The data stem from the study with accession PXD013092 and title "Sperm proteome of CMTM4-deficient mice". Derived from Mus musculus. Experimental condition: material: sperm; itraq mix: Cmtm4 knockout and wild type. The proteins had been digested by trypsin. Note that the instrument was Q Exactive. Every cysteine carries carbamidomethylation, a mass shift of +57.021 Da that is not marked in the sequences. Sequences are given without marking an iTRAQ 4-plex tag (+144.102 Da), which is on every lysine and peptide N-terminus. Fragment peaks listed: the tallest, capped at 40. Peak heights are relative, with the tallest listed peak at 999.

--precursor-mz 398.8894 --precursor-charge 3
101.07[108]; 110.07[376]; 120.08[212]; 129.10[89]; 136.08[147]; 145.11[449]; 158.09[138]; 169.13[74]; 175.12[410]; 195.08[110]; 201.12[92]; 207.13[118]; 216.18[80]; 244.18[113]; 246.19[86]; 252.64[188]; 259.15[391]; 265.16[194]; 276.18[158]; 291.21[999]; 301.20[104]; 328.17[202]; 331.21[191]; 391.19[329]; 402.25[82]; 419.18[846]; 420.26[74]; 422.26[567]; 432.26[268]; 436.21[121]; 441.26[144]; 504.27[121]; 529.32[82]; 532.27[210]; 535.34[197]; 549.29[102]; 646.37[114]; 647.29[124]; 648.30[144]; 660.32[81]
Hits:
1. NCIQLMK: near certain, 99%
Modified residues: only the fixed ones; Formula: C45[13C]6H91N13[15N]2O13S2; Monoisotopic mass: 1193.6504 Da; Error: -3.4 ppm; Intensity explained: 51%; Bonds covered: 6 of 6; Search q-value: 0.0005; Protein: Tripeptidyl-peptidase 2 (Tpp2, Q64514)
Matched peaks: y1 (291.21), y2 (422.26), y3 (535.34), b1 (259.15), b2 (419.18), b3 (532.27), b4 (660.32), y4-NH3 (646.37), a2 (391.19), a3 (504.27), Q immonium (101.07), intact tag (145.11)